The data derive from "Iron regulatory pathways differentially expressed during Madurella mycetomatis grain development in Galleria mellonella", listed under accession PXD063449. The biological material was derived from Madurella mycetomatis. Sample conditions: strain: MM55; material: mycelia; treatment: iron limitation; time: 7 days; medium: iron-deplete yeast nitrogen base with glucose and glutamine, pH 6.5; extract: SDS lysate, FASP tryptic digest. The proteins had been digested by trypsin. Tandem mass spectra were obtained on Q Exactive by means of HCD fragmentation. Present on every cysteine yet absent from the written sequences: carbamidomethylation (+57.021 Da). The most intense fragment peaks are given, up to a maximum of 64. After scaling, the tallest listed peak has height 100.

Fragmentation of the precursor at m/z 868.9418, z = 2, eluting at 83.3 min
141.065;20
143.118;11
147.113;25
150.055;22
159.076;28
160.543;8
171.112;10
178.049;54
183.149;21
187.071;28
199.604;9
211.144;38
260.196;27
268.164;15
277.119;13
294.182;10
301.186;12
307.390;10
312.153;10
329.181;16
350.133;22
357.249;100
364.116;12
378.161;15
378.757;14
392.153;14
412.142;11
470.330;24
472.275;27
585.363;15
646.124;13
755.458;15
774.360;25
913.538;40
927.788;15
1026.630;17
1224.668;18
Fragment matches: internal GI-CO at 143.118, y1 at 147.113, a2 at 159.076, internal GI at 171.112, internal PL-CO at 183.149, b2 at 187.071, internal PL at 211.144, y2 at 260.196, internal ISAG at 329.181, b3 at 350.133, y3 at 357.249, y4 at 472.275, y5 at 585.363, y7 at 755.458, y9 at 913.538, y10 at 1026.630
Best match: GEYVDM[+15.9949]ISAGILDPLK
Posterior probability: 99%
Formula: C77H125N17O26S; Theoretical neutral mass: 1735.8702 Da; Mass error: -0.7 ppm; Explained intensity: 56%; Cleavages seen: 10 of 15; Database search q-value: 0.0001; Source protein: Heat shock protein 60 (MMYC01_201385, A0A175WCI9); Protein positions: 514-529; Taxon: Madurella mycetomatis; Observed mass: 1735.869 Da